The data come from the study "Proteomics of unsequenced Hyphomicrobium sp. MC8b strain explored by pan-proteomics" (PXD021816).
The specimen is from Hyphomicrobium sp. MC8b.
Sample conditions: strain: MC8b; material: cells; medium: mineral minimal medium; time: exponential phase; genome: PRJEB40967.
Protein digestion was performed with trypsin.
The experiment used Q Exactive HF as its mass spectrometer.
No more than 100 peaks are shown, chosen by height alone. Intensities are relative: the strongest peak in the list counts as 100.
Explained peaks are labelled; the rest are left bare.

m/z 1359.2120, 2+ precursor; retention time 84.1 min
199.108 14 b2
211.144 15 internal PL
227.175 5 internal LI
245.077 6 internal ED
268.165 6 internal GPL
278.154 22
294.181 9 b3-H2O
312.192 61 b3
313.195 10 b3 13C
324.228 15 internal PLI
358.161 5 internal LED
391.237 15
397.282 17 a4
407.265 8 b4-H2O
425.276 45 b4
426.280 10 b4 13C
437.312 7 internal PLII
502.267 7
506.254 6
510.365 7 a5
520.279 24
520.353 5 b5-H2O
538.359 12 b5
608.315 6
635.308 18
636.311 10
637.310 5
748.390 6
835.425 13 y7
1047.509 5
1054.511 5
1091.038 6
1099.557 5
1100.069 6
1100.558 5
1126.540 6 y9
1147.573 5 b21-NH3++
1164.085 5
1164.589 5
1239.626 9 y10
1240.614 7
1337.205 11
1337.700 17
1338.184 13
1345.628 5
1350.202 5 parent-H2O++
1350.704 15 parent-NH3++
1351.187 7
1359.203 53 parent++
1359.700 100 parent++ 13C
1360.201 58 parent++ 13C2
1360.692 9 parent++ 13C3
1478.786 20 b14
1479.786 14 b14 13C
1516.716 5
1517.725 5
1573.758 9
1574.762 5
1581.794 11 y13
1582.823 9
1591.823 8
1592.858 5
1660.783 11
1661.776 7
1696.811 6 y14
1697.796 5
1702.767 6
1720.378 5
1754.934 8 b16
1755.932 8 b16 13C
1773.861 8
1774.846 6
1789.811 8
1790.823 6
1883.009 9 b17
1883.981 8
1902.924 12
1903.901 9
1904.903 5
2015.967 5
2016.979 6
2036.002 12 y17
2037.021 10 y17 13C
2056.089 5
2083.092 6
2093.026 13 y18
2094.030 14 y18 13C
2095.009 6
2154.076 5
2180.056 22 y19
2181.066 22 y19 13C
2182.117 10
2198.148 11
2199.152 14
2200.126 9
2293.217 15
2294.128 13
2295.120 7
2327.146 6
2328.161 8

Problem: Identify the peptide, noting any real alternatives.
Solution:
1. TPLIISGPLEDRADLYQQ[+0.9840]IDALM[+15.9949]K - 85%
2. TPLIISGPLEDRADLYQ[+0.9840]QIDALM[+15.9949]K - 15%
The site of the modification is ambiguous.